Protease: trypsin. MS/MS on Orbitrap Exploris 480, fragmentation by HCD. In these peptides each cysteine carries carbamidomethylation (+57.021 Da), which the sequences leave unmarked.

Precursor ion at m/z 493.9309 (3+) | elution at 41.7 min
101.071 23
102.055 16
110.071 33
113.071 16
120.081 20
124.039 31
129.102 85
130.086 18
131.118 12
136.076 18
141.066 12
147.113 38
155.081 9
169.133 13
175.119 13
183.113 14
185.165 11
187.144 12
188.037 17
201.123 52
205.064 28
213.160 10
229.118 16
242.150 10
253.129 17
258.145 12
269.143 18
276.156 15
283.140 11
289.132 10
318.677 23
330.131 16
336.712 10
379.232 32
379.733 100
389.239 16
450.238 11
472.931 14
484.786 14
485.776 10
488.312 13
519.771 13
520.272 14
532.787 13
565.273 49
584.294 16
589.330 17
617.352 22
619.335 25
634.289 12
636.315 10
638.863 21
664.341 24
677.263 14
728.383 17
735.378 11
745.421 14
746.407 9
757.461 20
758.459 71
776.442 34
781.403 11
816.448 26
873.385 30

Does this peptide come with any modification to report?
None to report.

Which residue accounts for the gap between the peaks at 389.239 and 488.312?
Taking the difference yields 99.073, in agreement with valine (V), residue mass 99.068.

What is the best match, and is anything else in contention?
1) VEHQAVAQEVIEK: 0.99

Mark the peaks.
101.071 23 Q immonium
102.055 16 E immonium
110.071 33 H immonium
113.071 16 unassigned
120.081 20 unassigned
124.039 31 unassigned
129.102 85 y1-H2O
130.086 18 y1-NH3
131.118 12 unassigned
136.076 18 unassigned
141.066 12 unassigned
147.113 38 y1
155.081 9 unassigned
169.133 13 unassigned
175.119 13 unassigned
183.113 14 unassigned
185.165 11 unassigned
187.144 12 unassigned
188.037 17 unassigned
201.123 52 a2
205.064 28 unassigned
213.160 10 unassigned
229.118 16 b2
242.150 10 int AVA
253.129 17 unassigned
258.145 12 y2-H2O
269.143 18 unassigned
276.156 15 y2
283.140 11 b5²⁺
289.132 10 unassigned
318.677 23 unassigned
330.131 16 unassigned
336.712 10 unassigned
379.232 32 unassigned
379.733 100 unassigned
389.239 16 y3
450.238 11 unassigned
472.931 14 unassigned
484.786 14 unassigned
485.776 10 unassigned
488.312 13 y4
519.771 13 unassigned
520.272 14 unassigned
532.787 13 unassigned
565.273 49 b5
584.294 16 unassigned
589.330 17 unassigned
617.352 22 y5
619.335 25 unassigned
634.289 12 unassigned
636.315 10 unassigned
638.863 21 unassigned
664.341 24 b6
677.263 14 unassigned
728.383 17 y6-NH3
735.378 11 b7
745.421 14 unassigned
746.407 9 unassigned
757.461 20 unassigned
758.459 71 unassigned
776.442 34 unassigned
781.403 11 unassigned
816.448 26 y7
873.385 30 unassigned

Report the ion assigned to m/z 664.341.
Peak m/z 664.341 -> b6: the first 6 residues (VEHQAV), charge 1+.

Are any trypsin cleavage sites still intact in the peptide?
Count: 0.